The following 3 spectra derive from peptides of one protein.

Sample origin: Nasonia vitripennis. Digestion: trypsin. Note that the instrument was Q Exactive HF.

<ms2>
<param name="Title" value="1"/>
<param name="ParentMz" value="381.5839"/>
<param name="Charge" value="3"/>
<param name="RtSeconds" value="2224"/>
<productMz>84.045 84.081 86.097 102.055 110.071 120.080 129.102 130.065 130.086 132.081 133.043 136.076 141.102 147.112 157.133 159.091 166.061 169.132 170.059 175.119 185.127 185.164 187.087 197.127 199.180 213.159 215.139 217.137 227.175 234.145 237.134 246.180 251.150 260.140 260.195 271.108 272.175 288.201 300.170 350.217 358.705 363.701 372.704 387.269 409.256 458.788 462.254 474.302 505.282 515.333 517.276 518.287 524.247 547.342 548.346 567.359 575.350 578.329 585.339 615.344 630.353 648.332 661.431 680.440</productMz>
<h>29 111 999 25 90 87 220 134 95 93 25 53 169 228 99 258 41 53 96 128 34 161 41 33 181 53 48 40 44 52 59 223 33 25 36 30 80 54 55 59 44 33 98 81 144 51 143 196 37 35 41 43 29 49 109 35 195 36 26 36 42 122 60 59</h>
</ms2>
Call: IIVHLVHALK [very high, 99%]
Labelled peaks: 86.097 -> imm L/I; 147.112 -> y1; 129.102 -> y1-H2O; 199.180 -> a2; 409.256 -> y7++; 84.081 -> imm K-NH3; 130.086 -> y1-NH3; 110.071 -> imm H; 350.217 -> int(IVH); 680.440 -> y6; 458.788 -> y8++; 227.175 -> b2; 260.195 -> y2; 567.359 -> y5; 515.333 -> y9++

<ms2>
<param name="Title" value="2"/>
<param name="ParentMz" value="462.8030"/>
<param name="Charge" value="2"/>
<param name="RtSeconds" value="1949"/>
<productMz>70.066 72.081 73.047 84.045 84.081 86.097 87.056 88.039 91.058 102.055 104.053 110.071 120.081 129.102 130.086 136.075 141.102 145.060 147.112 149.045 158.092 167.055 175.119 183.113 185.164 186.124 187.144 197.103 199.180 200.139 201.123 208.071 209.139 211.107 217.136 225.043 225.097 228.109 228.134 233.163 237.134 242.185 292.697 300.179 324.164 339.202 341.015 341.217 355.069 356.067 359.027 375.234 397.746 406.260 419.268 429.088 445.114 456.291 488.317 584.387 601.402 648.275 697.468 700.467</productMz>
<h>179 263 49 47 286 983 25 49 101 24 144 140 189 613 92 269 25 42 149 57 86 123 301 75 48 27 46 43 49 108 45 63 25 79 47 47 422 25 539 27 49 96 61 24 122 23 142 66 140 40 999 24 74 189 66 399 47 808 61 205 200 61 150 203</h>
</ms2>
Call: LNLKPLAR [very high, 99%]
Labelled peaks: 86.097 -> imm L/I; 456.291 -> y4; 228.134 -> b2; 175.119 -> y1; 84.081 -> imm K-NH3; 584.387 -> y5; 406.260 -> y7++; 70.066 -> imm P; 697.468 -> y6; 200.139 -> a2; 158.092 -> y1-NH3; 211.107 -> b2-NH3; 397.746 -> y7-NH3++; 341.217 -> b3; 292.697 -> y5++; 87.056 -> imm N

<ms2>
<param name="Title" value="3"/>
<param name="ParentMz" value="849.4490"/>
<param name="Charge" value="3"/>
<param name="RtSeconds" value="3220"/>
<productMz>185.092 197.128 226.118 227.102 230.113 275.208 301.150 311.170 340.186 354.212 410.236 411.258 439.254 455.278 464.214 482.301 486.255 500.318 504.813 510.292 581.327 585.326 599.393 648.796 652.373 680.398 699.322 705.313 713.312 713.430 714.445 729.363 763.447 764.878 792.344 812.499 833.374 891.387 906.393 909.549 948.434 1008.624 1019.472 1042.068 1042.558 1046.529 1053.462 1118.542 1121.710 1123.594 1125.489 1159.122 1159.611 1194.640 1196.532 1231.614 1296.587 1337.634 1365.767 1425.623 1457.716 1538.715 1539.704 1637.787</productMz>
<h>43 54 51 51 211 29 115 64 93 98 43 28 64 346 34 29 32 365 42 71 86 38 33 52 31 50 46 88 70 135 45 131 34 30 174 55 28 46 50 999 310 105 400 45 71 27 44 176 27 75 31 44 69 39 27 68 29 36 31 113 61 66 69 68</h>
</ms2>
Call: SAAAYEQNAFKDELVPVNVPQKK [very high, 99%]
Labelled peaks: 909.549 -> y8; 500.318 -> y4; 455.278 -> y8++; 230.113 -> b3; 713.430 -> y6; 301.150 -> b4; 1425.623 -> b13; 1008.624 -> y9; 354.212 -> int(PQK); 1123.594 -> y19++; 713.312 -> b13++; 1637.787 -> b15; 1538.715 -> b14; 439.254 -> int(ELVP); 311.170 -> int(PVN); 812.499 -> y7; 197.128 -> int(VP); 648.796 -> b12++; 226.118 -> int(PQ); 906.393 -> b9; 1042.068 -> y18++; 1159.122 -> y20++; 1053.462 -> b10; 410.236 -> int(VPVN); 504.813 -> y9++; 1194.640 -> y21++; 464.214 -> b5; 599.393 -> y5; 486.255 -> int(KDEL); 1365.767 -> y12; 1296.587 -> b12; 275.208 -> y2; 1121.710 -> y10

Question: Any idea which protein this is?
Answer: acetyl-CoA C-acetyltransferase (100117970, A0A7M7Q6S2).

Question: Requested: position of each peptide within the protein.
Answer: SAAAYEQNAFKDELVPVNVPQKK (204-226), LNLKPLAR (287-294), IIVHLVHALK (377-386).

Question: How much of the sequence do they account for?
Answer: 41 of its 497 residues (8%).